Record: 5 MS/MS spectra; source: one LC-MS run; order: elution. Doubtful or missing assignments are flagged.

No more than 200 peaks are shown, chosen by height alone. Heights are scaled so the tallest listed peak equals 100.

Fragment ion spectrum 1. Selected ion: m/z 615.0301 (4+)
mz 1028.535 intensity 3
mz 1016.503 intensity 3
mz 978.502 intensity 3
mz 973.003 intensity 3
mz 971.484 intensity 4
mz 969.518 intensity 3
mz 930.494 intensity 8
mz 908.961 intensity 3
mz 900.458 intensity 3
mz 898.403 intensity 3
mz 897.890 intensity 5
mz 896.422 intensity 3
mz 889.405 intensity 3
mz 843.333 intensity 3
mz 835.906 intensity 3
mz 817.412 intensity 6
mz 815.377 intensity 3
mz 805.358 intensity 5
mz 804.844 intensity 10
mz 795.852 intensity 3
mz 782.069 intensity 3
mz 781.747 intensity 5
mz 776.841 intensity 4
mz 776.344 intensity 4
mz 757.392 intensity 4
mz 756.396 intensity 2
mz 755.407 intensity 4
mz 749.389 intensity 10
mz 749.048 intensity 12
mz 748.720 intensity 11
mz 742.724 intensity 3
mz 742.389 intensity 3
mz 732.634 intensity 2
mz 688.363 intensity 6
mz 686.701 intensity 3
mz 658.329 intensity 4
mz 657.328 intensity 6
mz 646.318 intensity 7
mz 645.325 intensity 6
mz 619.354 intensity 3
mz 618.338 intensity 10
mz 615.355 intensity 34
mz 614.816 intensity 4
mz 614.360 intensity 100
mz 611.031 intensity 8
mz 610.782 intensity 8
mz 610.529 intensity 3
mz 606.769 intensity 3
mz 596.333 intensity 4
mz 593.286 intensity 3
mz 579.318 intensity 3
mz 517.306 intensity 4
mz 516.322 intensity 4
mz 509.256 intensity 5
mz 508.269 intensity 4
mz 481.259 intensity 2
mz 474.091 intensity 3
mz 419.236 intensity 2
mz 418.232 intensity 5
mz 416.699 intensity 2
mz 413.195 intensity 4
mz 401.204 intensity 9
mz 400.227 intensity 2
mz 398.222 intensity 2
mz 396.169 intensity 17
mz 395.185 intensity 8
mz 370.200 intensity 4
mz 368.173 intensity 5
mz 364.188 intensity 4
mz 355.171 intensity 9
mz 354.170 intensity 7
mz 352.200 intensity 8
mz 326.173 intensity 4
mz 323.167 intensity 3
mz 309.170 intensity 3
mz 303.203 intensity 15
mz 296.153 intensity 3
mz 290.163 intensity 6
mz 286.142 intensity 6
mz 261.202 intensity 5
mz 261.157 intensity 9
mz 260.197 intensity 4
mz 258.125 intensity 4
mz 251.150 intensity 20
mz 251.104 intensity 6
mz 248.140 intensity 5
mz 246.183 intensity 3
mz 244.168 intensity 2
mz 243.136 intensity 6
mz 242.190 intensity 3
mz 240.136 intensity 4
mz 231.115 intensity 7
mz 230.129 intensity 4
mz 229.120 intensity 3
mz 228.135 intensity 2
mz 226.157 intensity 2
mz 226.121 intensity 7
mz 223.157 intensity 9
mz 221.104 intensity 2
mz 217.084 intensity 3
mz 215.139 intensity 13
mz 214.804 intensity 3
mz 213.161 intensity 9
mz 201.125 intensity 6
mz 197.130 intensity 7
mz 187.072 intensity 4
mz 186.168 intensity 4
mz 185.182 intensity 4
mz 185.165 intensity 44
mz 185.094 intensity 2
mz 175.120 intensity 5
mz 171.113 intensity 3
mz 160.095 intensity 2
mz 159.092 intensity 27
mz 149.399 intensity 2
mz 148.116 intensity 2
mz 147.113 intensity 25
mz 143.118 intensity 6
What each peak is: 147.113 y1 +K, 246.183 y2 +V, 303.203 y3 +G, 418.232 y4 +D, 517.306 y5 +V, 618.338 y6 +T, 755.407 y7 +H, 971.484 y9 +SE, 776.344 y15^2, 804.844 y16^2 +G, 897.890 y17^2 +W, 413.195 b3 +QFH, 400.227 y4-H2O, 401.204 y4-NH3, 795.852 y16-H2O^2, 258.125 b2-H2O, 395.185 b3-H2O, 396.169 b3-NH3, 508.269 b4-H2O, 509.256 b4-NH3, 645.325 b5-H2O, 646.318 b5-NH3, 323.167 b5-H2O^2, 416.699 b6-NH3^2, 889.405 b7-NH3, 843.333 b15-NH3^2, 248.140 a2, 610.529 precursor-H2O^4, 610.782 precursor-NH3^4, 398.222 FHL internal, 159.092 Imm-W, 148.116 y1 isotope, 160.095 Imm-W isotope, 419.236 y4 isotope, 611.031 precursor-NH3^4 isotope, 776.841 y15^2 isotope
Suggested sequence: QFHLHWGSSD(-18.01)DHGSEHTVDGVK
ID confidence: very low, 35%
Next best: QFHLHWGSSDD(-18.01)HGSEHTVDGVK [very low, 35%]; QFHLHWGS(-18.01)SDDHGSEHTVDGVK [very low, 10%]; QFHLHWGSS(-18.01)DDHGSEHTVDGVK [very low, 10%]

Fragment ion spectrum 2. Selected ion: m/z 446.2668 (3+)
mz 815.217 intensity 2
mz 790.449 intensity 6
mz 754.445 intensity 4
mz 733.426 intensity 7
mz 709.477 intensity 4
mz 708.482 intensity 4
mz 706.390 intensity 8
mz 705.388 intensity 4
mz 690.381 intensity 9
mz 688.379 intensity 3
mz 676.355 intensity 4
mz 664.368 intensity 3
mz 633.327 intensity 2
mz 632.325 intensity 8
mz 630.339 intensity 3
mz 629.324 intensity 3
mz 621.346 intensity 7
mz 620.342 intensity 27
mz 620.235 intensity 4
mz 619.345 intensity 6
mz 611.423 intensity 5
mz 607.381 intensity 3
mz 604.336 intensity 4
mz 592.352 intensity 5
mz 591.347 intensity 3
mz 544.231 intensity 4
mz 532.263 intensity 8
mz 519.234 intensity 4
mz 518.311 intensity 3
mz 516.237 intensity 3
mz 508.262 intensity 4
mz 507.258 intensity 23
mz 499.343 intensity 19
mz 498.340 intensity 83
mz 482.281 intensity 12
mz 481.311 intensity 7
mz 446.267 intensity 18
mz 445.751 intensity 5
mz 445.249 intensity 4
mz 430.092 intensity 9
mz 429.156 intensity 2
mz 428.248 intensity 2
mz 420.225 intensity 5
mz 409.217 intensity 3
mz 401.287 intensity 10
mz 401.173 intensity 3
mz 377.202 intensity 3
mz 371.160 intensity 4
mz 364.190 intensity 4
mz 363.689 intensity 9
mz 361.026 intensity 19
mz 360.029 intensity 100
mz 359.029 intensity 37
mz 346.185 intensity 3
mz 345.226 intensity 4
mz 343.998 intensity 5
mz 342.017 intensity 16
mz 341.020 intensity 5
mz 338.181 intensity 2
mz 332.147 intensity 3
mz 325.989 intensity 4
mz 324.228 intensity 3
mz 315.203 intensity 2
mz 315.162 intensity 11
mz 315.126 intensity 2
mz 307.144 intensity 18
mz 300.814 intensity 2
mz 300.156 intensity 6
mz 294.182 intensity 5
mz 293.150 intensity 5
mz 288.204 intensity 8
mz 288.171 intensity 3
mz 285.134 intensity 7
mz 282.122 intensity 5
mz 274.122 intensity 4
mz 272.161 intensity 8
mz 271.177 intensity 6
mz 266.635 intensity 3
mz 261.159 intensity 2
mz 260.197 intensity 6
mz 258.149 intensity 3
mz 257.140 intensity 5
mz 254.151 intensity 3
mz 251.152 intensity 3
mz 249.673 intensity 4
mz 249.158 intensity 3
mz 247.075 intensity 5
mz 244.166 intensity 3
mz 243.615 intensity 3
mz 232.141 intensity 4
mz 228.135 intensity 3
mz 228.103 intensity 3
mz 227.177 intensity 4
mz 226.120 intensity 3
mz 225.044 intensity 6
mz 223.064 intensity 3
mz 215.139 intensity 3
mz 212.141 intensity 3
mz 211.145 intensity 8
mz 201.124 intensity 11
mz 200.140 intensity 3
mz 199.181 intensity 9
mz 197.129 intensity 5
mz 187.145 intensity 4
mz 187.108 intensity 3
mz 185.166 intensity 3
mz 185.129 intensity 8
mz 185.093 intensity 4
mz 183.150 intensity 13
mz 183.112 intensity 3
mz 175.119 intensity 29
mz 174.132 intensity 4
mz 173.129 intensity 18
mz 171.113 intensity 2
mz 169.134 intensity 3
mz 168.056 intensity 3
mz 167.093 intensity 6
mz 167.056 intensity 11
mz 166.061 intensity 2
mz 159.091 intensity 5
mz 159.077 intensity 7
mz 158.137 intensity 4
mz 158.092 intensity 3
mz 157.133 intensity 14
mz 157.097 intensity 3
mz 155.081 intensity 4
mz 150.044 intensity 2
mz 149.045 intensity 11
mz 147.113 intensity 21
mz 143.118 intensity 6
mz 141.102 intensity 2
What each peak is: 175.119 y1 +R, 288.204 y2 +L, 401.287 y3 +I, 498.340 y4 +P, 249.673 y4^2, 611.423 y5 +L, 708.482 y6 +P, 251.152 b2 +IH, 532.263 b4 +H(+57.02)S, 266.635 b4^2, 629.324 b5 +P, 315.162 b5^2, 363.689 b6^2 +P, 420.225 b7^2 +L, 158.092 y1-NH3, 271.177 y2-NH3, 481.311 y4-NH3, 446.267 precursor^3, 324.228 LPI internal, 364.190 b6^2 isotope, 499.343 y4 isotope
Suggested sequence: IHH(+57.02)SPPLPILR
ID confidence: low, 55%
Next best: IH(+57.02)HSPPLPILR [very low, 15%]

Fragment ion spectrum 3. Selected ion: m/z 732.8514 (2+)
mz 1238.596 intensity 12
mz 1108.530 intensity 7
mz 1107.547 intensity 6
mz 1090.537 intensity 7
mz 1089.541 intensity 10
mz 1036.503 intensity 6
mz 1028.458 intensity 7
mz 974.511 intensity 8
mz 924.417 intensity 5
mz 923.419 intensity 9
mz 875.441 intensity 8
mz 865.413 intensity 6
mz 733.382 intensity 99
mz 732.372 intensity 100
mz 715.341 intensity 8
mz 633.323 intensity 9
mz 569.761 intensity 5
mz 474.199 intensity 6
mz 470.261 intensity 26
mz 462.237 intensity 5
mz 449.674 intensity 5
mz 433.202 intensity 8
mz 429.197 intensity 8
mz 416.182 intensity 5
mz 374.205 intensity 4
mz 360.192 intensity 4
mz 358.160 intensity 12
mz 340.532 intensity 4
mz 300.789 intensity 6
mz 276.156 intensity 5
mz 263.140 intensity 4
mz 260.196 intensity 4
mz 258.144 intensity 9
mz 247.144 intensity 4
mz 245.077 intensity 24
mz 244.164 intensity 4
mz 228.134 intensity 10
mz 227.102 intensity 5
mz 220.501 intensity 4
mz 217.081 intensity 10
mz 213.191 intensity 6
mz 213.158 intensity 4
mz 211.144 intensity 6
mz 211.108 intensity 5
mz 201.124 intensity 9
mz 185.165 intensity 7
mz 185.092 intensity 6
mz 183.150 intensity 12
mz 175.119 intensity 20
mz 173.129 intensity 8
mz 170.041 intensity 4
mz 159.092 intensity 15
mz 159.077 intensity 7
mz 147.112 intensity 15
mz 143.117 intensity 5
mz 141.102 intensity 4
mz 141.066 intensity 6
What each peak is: 147.112 y1 +K, 433.202 y4 +NN(+0.98)G, 923.419 y8, 1036.503 y9 +I, 1107.547 y10 +A, 245.077 b2 +DE, 358.160 b3 +I, 429.197 b4 +A, 416.182 y4-NH3, 1089.541 y10-H2O, 217.081 a2, 924.417 y8 isotope, 1090.537 y10-H2O isotope
Suggested sequence: DEIAIM(+15.99)ETINN(+0.98)GK
ID confidence: moderate, 80%
Next best: DEIAIM(+15.99)ETIN(+0.98)NGK [very low, 15%]

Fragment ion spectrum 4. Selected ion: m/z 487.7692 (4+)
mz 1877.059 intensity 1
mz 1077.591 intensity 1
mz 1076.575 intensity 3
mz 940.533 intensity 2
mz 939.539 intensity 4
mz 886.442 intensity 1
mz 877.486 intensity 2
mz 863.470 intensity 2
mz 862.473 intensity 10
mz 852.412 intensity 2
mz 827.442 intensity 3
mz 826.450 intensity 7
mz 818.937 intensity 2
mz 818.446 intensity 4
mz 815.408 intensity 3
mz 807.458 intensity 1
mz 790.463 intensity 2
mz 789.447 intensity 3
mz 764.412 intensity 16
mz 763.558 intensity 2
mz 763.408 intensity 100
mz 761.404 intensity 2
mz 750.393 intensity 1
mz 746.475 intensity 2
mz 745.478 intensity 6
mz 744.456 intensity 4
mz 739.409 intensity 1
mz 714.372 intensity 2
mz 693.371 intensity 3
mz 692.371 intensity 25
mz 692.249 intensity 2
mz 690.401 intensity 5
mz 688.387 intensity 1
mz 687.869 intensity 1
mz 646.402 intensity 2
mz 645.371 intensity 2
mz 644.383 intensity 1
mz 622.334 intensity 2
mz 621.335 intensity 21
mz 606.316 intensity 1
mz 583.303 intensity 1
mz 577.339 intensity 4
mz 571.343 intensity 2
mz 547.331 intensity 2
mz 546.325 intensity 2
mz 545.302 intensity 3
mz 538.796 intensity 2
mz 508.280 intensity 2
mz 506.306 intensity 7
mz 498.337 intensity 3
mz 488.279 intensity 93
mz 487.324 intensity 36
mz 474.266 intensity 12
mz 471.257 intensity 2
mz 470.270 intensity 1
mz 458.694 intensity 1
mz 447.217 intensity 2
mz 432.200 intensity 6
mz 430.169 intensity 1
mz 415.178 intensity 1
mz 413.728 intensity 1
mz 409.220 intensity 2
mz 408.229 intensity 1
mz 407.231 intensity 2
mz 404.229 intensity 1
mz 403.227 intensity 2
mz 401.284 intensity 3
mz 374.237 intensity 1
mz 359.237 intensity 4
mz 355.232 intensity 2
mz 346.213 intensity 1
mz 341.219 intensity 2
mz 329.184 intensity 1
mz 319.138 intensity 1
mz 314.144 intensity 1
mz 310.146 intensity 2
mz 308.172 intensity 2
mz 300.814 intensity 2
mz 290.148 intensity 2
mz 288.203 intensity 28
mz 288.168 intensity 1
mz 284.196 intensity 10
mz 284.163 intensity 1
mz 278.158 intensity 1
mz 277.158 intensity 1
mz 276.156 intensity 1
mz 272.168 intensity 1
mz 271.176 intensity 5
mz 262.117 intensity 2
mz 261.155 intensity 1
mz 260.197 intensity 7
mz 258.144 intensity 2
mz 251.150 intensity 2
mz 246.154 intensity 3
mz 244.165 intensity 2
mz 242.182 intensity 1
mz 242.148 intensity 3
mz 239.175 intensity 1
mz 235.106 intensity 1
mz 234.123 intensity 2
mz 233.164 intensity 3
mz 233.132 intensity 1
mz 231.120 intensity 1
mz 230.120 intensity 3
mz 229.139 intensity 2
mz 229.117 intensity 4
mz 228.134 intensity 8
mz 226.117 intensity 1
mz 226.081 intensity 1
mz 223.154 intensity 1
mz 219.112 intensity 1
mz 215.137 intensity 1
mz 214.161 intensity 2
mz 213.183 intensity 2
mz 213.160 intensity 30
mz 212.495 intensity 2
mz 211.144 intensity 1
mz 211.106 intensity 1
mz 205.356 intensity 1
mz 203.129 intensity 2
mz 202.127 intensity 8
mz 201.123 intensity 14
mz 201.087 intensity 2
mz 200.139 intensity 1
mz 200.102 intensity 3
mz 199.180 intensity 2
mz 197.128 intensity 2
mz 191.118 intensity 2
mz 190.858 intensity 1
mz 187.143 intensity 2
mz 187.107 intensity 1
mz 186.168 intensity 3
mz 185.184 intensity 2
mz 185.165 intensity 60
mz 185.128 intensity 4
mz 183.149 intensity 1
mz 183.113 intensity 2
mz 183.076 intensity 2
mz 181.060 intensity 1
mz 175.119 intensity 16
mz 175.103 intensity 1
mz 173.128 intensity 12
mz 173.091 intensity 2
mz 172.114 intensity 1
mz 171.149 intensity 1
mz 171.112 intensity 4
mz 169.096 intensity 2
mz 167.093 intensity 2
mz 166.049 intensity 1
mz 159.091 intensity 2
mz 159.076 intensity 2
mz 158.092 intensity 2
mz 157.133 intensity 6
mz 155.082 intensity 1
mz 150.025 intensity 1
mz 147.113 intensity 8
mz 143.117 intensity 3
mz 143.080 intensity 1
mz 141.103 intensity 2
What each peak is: 175.119 y1 +R, 288.203 y2 +L, 401.284 y3 +L, 739.409 y6 +SGH(+57.02), 826.450 y7 +S, 413.728 y7^2, 276.156 y7^3, 939.539 y8 +L, 470.270 y8^2, 1076.575 y9 +H, 538.796 y9^2, 687.869 y12^2 +GLQ, 761.404 y13^2 +F, 818.446 y14^2 +N, 185.128 b2 +IA, 158.092 y1-NH3, 271.176 y2-NH3, 409.220 b4-H2O, 157.133 a2
Suggested sequence: IAQNFGLQHLSSGH(+57.02)LLR
ID confidence: moderate, 70%

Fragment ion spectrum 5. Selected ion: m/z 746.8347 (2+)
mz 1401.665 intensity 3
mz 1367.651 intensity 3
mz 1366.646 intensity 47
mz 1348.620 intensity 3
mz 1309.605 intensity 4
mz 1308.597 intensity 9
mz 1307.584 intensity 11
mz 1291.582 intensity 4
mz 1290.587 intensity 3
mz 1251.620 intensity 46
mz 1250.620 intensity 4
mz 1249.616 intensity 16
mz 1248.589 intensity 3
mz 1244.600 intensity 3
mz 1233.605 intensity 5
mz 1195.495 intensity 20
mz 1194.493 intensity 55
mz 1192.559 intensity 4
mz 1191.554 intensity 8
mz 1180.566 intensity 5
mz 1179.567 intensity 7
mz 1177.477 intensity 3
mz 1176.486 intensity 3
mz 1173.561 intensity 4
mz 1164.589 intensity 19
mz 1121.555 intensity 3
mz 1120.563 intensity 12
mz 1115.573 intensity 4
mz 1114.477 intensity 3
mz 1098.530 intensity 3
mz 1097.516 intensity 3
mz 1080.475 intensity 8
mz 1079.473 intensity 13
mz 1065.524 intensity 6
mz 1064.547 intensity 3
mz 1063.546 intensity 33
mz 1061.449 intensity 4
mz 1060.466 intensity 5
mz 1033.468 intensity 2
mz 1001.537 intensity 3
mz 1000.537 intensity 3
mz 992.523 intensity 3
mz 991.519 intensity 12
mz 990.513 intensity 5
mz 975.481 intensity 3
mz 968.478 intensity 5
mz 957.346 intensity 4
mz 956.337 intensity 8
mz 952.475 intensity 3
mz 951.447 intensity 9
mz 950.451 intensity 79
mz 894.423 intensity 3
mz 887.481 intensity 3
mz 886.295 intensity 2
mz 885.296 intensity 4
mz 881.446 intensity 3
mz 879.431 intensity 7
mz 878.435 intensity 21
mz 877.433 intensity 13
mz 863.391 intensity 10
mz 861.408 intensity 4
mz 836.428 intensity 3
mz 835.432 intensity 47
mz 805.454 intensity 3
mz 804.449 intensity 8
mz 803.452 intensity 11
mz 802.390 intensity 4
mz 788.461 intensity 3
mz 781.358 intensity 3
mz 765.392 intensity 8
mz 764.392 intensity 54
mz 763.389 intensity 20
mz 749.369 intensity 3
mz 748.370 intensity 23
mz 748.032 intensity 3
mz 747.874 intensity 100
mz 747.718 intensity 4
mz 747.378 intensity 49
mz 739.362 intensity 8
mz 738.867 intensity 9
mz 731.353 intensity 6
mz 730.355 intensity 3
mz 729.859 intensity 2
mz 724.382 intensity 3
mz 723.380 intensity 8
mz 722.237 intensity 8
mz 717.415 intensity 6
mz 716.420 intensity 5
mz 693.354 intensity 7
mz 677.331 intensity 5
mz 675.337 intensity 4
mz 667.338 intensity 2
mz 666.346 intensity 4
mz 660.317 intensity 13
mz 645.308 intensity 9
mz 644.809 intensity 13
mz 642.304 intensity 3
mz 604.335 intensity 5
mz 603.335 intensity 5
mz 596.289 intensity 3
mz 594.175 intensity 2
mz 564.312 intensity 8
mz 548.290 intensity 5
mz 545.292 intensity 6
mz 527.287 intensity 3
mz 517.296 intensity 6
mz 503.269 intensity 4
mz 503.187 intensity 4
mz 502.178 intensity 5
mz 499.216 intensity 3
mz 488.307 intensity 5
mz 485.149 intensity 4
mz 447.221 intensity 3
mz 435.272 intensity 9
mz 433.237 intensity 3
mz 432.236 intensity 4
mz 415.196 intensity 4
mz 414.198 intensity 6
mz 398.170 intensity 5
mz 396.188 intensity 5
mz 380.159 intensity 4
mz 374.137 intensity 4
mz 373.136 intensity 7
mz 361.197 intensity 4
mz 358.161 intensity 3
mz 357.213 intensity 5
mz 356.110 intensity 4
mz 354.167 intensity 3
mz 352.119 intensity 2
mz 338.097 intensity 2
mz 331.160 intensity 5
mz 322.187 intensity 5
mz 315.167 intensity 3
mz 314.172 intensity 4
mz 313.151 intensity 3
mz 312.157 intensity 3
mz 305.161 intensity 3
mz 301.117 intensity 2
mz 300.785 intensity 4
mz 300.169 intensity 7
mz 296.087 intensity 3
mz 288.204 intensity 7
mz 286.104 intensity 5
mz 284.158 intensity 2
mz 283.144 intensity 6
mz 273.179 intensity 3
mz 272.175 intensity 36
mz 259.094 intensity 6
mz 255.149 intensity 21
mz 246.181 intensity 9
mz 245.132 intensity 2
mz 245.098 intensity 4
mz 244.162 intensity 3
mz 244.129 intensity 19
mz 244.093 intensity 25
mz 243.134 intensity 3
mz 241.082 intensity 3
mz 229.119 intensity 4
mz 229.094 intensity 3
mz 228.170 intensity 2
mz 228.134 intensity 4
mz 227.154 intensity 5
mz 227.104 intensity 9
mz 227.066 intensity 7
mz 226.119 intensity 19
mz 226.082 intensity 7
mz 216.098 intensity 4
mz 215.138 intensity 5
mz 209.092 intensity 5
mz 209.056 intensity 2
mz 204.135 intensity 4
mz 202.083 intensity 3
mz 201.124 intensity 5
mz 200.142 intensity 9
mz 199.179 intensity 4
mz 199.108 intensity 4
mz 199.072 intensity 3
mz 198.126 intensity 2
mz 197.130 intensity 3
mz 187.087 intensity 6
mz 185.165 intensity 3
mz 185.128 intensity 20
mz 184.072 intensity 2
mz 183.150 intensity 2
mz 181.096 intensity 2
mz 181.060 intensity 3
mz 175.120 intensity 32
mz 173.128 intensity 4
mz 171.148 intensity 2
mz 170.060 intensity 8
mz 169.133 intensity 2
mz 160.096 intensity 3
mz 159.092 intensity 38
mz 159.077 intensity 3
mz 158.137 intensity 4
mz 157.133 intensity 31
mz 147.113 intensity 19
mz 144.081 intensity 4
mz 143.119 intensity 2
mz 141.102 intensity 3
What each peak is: 175.120 y1 +R, 361.197 y2 +W, 432.236 y3 +A, 503.269 y4 +A, 763.389 y6 +PY, 877.433 y7 +N, 990.513 y8 +L, 1248.589 y10 +EE, 244.093 b2 +DQ, 373.136 b3 +E, 502.178 b4 +E, 1060.466 b9, 226.082 b2-H2O, 227.066 b2-NH3, 356.110 b3-NH3, 485.149 b4-NH3, 1114.477 b10-NH3, 216.098 a2, 159.092 Imm-W, 160.096 Imm-W isotope, 245.098 b2 isotope, 764.392 y6 isotope, 765.392 y6 2nd isotope, 878.435 y7 isotope, 879.431 y7 2nd isotope, 991.519 y8 isotope, 992.523 y8 2nd isotope
Suggested sequence: DQEELNPYAAWR as its M+1 isotope
ID confidence: very low, 35%
Next best: DQEELN(+0.98)PYAAWR [very low, 15%]

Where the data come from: The sample comes from Rattus norvegicus. Digestion of the proteins employed trypsin. Setup: Q Exactive, HCD.